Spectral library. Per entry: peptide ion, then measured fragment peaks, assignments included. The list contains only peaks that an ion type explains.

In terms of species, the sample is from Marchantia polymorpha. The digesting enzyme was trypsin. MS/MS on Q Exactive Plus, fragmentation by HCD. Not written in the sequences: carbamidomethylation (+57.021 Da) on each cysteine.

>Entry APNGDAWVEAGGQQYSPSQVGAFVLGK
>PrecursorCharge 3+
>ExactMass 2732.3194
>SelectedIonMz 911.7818
[1381.612, 10] "b14"
[1352.715, 22] "y13"
[1253.549, 15] "b13"
[1189.653, 52] "y12"
[1125.494, 6] "b12"
[1102.621, 100] "y11"
[1068.473, 11] "b11"
[1011.446, 23] "b10"
[1005.575, 15] "y10"
[940.410, 30] "b9"
[918.541, 10] "y9"
[811.368, 34] "b8"
[794.341, 7] "b8-NH3"
[790.479, 22] "y8"
[783.377, 7] "a8"
[712.301, 27] "b7"
[691.409, 46] "y7"
[684.307, 7] "a7"
[634.386, 7] "y6"
[595.331, 17] "y12++"
[563.352, 16] "y5"
[551.814, 39] "y11++"
[526.222, 13] "b6"
[455.187, 20] "b5"
[416.285, 17] "y4"
[412.219, 10] "internal PSQV"
[384.150, 18] "internal PNGD"
[379.158, 6] "internal QYS"
[375.202, 7] "internal VGAF"
[371.166, 7] "internal GGQQ"
[317.217, 39] "y3"
[314.145, 17] "internal GQQ"
[313.149, 18] "internal PSQ"
[295.138, 9] "internal PSQ-H2O"
[292.128, 8] "internal QY"
[257.123, 7] "internal QQ"
[243.108, 18] "internal GGQ"
[204.133, 40] "y2"
[186.086, 18] "internal GQ"
[185.091, 10] "internal SP"
[157.097, 8] "internal VG"
[147.112, 10] "y1"
[136.075, 47] "immonium Y"
[129.102, 11] "y1-H2O"
[129.065, 7] "internal AG"
[120.080, 6] "immonium F"
[115.050, 7] "internal GG"
[101.071, 25] "immonium Q"
//
Chance of being right: 98%

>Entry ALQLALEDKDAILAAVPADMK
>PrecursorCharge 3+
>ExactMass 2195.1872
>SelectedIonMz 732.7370
[1281.704, 29] "b12"
[1168.616, 44] "b11"
[1097.572, 16] "b10"
[915.487, 22] "y9"
[802.409, 41] "y8"
[660.337, 24] "y6"
[641.353, 9] "b12++"
[584.804, 6] "b11++"
[561.267, 100] "y5"
[549.288, 7] "b10++"
[497.307, 6] "b5"
[426.266, 5] "b4"
[415.162, 8] "internal PADM"
[355.233, 5] "internal LQL"
[313.186, 20] "b3"
[300.153, 7] "internal DAI"
[284.122, 20] "internal PAD"
[281.138, 4] "y5++"
[278.152, 21] "y2"
[256.164, 8] "internal LAA"
[242.149, 11] "internal LQ"
[227.174, 4] "internal IL"
[199.180, 8] "internal IL-CO"
[197.128, 6] "internal VP"
[185.128, 24] "b2"
[171.111, 5] "internal AV"
[157.133, 21] "a2"
[147.112, 15] "y1"
[129.102, 10] "y1-H2O"
[102.055, 4] "immonium E"
[101.071, 15] "immonium Q"
//
Chance of being right: 99%

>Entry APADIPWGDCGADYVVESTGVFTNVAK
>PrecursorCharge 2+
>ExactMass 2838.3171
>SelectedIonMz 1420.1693
[1916.909, 9] "y18"
[1513.790, 16] "y14"
[1489.603, 3] "b14"
[1384.636, 3] "y26++"
[1326.532, 8] "b13"
[1251.656, 24] "y12"
[1243.073, 7] "y23++"
[1211.502, 7] "b12"
[1186.545, 100] "y22++"
[1152.584, 24] "y11"
[1083.445, 4] "b10"
[1023.545, 23] "y10"
[936.514, 11] "y9"
[923.422, 9] "b9"
[835.466, 13] "y8"
[778.440, 5] "y7"
[751.376, 8] "b7"
[723.384, 5] "a7"
[679.375, 31] "y6"
[532.308, 13] "y5"
[468.244, 59] "b5"
[456.186, 14] "internal PWGD"
[450.235, 4] "b5-H2O"
[440.249, 56] "a5"
[431.261, 9] "y4"
[397.207, 17] "internal PADI"
[355.160, 54] "b4"
[317.217, 6] "y3"
[300.155, 4] "internal ADI"
[284.121, 23] "internal PAD"
[240.133, 4] "b3"
[218.149, 8] "y2"
[169.096, 9] "b2"
[147.112, 6] "y1"
[141.102, 5] "a2"
[129.102, 3] "y1-H2O"
//
Chance of being right: 99%